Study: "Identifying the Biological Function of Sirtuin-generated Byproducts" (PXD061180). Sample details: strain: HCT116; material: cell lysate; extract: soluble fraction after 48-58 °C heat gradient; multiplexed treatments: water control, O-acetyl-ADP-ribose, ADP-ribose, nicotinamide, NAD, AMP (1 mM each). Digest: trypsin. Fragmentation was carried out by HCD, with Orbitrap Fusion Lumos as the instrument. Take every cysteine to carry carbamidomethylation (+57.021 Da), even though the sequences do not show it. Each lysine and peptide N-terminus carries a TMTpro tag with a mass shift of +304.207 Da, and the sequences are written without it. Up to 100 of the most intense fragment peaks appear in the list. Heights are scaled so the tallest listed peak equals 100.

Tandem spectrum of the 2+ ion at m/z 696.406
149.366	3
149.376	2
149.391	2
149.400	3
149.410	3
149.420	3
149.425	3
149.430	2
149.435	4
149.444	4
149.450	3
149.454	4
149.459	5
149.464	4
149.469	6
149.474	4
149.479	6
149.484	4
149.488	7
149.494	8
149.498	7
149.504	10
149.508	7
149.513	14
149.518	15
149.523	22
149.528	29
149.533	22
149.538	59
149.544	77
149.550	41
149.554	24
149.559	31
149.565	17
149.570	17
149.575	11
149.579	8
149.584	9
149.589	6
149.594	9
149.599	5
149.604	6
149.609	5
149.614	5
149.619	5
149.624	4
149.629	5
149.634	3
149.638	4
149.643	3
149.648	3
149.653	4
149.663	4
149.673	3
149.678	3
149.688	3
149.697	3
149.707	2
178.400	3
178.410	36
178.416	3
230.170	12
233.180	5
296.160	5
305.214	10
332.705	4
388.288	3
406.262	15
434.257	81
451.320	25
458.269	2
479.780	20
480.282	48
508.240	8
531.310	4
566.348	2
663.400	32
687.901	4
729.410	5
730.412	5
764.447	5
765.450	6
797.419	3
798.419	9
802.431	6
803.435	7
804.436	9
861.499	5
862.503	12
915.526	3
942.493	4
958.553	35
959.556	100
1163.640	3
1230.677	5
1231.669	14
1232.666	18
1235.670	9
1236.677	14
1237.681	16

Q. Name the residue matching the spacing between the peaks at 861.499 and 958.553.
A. Spacing 97.054 -> proline (P), residue mass 97.053.

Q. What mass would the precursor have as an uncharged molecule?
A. 1390.797 Da; that is (m/z − 1.00728) times 2.

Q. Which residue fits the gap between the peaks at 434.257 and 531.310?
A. The step is 97.053; proline (P) has residue mass 97.053 and matches it.

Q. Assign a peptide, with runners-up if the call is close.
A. EPPTPDK
Est. probability: 0.98

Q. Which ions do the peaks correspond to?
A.
mz,ion
305.214,whole tag
406.262,a1
434.257,b1
451.320,y1
479.780,y6(2+)
531.310,b2
566.348,y2
663.400,y3
729.410,b4
764.447,y4
861.499,y5
958.553,y6